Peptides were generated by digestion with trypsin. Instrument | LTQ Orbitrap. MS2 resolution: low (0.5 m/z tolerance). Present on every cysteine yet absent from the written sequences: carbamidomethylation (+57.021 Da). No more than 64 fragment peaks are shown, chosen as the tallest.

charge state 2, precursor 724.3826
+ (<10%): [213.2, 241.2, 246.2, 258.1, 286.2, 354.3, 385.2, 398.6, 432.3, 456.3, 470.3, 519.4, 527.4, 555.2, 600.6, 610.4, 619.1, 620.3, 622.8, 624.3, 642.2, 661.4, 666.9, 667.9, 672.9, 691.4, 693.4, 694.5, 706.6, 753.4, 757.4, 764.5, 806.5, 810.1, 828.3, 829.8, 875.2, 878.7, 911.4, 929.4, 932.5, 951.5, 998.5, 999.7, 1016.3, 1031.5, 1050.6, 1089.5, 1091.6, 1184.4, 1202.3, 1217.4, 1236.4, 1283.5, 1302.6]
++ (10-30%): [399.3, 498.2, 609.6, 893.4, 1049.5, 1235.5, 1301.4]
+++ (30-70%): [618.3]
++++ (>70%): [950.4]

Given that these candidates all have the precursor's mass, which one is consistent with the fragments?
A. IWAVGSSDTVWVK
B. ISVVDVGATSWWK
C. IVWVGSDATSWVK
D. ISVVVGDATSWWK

C
b and y ions matched to peaks: 8 for A, 7 for B, 23 for C and 11 for D.

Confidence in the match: 99%
Ion assignments: y9 at 950.4; y11^2+ at 618.3; y10 at 1049.5; y11 at 1235.5; b4 at 498.2; y8 at 893.4; b12 at 1301.4; b3 at 399.3; y4 at 519.4; b9 at 929.4; b5 at 555.2; a4 at 470.3; y7 at 806.5; y5 at 620.3; y9-18 at 932.5; b9-18 at 911.4; y6 at 691.4; y3 at 432.3; b8 at 828.3; y9 isotope at 951.5; b11-18 at 1184.4; b10-18 at 998.5; b10 at 1016.3; b12-18 at 1283.5; b6 at 642.2; b7 at 757.4; y11 isotope at 1236.4; y10-18 at 1031.5; y10 isotope at 1050.6; b12 isotope at 1302.6